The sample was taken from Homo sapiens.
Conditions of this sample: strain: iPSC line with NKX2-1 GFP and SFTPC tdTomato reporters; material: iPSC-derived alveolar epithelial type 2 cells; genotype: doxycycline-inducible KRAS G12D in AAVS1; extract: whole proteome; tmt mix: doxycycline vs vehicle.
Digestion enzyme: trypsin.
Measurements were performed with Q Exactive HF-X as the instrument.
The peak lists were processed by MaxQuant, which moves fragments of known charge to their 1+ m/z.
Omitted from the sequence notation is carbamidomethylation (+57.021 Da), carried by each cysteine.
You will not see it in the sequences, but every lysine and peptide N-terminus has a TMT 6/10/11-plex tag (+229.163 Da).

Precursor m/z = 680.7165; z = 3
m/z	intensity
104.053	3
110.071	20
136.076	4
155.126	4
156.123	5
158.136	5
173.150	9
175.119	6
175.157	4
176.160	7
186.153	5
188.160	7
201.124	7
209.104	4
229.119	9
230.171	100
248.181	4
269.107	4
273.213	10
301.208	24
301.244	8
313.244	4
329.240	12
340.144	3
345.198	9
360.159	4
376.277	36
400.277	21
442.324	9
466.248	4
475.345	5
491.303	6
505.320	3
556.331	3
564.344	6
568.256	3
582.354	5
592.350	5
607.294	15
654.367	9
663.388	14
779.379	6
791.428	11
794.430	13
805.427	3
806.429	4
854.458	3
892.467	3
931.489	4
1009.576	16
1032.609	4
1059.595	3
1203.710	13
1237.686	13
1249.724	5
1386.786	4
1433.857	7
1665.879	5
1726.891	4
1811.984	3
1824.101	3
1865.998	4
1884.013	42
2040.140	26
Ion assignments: 110.071 is imm H; 136.076 is imm Y; 230.171 is whole tag; 345.198 is b1; 376.277 is y1; 491.303 is y2; 607.294 is b3; 654.367 is y3; 779.379 is b5; 791.428 is y4; 892.467 is b6; 1249.724 is b7; 1386.786 is b8; 1433.857 is y8; 2040.140 is precursor
Top hit: DFDTALKHYDK - firm
Mods: only the fixed ones | Formula: C85[13C]12H149N18[15N]3O26 | Calculated mass: 2039.1296 Da | Precursor error: -1.0 ppm | Explained intensity: 42% | Backbone bonds with an ion: 8 of 10 | Species: Homo sapiens | Neutral mass: 2039.128 Da